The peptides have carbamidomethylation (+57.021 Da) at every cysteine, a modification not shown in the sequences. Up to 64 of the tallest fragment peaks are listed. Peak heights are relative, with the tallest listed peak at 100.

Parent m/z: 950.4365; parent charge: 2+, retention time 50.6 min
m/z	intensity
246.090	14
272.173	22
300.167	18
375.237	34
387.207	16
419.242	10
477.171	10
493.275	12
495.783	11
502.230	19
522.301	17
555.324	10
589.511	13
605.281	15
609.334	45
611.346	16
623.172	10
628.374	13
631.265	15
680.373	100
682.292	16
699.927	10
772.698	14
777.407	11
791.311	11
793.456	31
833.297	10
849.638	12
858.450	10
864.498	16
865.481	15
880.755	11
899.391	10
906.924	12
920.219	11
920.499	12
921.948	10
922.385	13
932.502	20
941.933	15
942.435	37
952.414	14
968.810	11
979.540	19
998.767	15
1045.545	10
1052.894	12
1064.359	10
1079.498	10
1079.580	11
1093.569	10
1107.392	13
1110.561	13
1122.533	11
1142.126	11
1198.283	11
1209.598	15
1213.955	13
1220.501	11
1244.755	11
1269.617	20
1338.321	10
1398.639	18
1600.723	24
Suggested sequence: WLSDECMNAIASFLSR
Estimated confidence: very strong
Mods: only the fixed ones | Elemental formula: C82H126N22O26S2 | Precursor mass error: -3.7 ppm | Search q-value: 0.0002 | Observed mass: 1898.858 Da
Assignments: MN internal (246.09), a2 (272.17), b2 (300.17), y3 (375.24), b3 (387.21), b4 (502.23), y4 (522.30), y5 (609.33), b5 (631.27), y6 (680.37), b6 (791.31), y7 (793.46), y8 (864.50), p-NH3²⁺ (941.93), b10 (1220.50), y11 (1269.62), y12 (1398.64), y14 (1600.72)

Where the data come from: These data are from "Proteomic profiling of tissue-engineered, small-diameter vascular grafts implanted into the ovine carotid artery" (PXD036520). Sample origin: Ovis aries. Proteolysis: trypsin. Source instrument: timsTOF Pro.